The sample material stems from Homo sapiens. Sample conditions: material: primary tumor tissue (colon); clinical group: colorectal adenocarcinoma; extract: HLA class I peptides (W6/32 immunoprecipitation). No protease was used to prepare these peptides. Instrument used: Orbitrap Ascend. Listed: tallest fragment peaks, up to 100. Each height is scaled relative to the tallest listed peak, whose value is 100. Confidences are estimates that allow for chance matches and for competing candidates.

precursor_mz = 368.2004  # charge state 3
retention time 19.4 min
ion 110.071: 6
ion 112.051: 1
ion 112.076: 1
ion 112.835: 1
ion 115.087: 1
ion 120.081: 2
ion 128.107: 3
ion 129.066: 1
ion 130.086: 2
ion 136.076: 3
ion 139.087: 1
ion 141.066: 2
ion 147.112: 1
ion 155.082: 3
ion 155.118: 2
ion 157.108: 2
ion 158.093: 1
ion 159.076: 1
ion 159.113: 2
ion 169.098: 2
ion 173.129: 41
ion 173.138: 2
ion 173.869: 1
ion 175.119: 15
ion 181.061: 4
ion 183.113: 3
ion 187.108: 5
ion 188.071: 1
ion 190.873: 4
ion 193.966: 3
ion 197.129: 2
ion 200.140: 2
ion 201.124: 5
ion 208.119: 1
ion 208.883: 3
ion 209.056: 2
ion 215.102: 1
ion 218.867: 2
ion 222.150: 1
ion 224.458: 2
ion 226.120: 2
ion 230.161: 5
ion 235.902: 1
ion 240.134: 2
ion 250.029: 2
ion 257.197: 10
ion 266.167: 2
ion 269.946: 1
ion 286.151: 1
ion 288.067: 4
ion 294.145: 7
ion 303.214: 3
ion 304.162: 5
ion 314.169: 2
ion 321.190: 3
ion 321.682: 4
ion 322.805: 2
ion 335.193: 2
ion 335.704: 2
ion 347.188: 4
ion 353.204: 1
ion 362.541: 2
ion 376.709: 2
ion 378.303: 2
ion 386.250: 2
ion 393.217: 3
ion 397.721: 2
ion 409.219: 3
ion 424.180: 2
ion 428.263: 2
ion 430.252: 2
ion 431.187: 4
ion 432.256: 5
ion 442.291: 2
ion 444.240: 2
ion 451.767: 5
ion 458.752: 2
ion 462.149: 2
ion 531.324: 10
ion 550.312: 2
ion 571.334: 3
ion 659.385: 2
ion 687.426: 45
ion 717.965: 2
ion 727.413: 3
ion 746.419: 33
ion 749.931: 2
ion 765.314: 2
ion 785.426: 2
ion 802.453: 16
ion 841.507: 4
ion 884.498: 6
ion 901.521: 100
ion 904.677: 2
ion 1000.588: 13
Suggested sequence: ENISQVKER
Chance of being right: 99%
Calculated mass: 1101.5778 Da | Mass error: +1.4 ppm | Source protein: Structural maintenance of chromosomes protein 5 (SMC5, Q8IY18) | Organism: Homo sapiens | Precursor neutral mass: 1101.579 Da
Ions assigned:
y6	746.419
y1	175.119
y4	531.324
y3	432.256
y2	304.162
y5-NH3++	321.682
y5-H2O++	321.190
y5	659.385
y1-H2O	157.108
y7++	430.252
y4++	266.167
y2-H2O	286.151
y3-NH3++	208.119
y1-NH3	158.093